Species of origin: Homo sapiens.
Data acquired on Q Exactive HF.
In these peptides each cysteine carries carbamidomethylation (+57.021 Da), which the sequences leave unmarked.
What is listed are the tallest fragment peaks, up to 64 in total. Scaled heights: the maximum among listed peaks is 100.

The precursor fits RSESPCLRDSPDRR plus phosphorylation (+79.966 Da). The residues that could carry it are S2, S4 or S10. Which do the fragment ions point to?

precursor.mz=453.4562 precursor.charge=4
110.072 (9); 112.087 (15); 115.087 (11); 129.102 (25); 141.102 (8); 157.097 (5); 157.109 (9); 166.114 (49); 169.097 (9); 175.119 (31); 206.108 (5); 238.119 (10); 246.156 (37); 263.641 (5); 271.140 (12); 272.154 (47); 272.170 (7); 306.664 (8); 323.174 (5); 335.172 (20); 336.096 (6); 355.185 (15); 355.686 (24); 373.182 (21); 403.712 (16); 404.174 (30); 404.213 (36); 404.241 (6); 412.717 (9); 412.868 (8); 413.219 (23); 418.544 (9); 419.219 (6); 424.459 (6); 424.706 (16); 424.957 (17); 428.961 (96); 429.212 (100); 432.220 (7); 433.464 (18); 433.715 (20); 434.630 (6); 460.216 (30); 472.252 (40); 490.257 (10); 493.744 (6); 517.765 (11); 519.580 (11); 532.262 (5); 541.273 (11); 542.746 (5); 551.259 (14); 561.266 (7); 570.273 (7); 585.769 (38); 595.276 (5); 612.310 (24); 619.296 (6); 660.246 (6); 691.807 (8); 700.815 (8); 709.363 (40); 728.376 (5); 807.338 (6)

The residue carrying it is S10: RSESPCLRDS[Phospho]PDRR. Compatible with b4+ at 460.216, b8++ at 493.744 and b9++ at 551.259: S10. Not compatible: S4. There is a fit between b4+ at 460.216, b8++ at 493.744 and b9++ at 551.259 and S10, and none between b4+ at 460.216, b8++ at 493.744 and b9++ at 551.259 and S2.

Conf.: very high
Annotation: 175.12 y1+, 166.11 y2++, 272.15 y4++, 373.18 b3+, 460.22 b4+, 493.74 b8++, 551.26 b9++, 157.11 y1-H2O+, 263.64 y4-NH3++, 306.66 y5-H3PO4++, 542.75 b9-NH3++, 585.77 b10-H3PO4++, 691.81 b12-H3PO4++, 432.22 a4+, 428.96 p-H3PO4++++, 112.09 R-NH3 immonium, 429.21 p-H3PO4++++ isotope